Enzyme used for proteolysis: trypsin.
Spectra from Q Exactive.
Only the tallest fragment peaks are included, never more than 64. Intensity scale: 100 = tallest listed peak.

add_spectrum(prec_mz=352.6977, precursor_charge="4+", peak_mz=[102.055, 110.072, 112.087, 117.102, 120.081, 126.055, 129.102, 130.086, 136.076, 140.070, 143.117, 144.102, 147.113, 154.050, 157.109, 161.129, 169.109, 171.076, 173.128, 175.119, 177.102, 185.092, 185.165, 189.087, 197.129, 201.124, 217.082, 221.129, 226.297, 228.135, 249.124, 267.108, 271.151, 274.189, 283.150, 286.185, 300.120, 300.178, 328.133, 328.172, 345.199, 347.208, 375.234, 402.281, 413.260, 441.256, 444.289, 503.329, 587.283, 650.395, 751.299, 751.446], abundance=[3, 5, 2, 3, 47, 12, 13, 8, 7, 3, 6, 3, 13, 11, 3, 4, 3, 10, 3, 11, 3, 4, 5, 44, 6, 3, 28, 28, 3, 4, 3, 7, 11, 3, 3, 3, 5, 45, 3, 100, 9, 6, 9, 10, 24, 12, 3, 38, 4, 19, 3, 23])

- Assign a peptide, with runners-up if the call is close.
  RGGGISETFTVRK
P(correct): 99%
Competing matches: none found

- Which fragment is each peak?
  102.055 = imm E | 112.087 = imm R-NH3 | 120.081 = imm F | 129.102 = y1-H2O | 130.086 = y1-NH3 | 147.113 = y1 | 173.128 = int. IS-CO | 189.087 = int. SE-CO | 201.124 = int. IS | 217.082 = int. SE | 221.129 = b5(2+) | 228.135 = int. GGI | 249.124 = int. TF | 271.151 = b3 | 286.185 = y2-NH3 | 300.178 = a4 | 328.172 = b4 | 402.281 = y3 | 413.260 = a5 | 441.256 = b5 | 503.329 = y4 | 650.395 = y5 | 751.446 = y6

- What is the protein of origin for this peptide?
  Large ribosomal subunit protein bL19 (rplS, O31742), residues 51 to 63.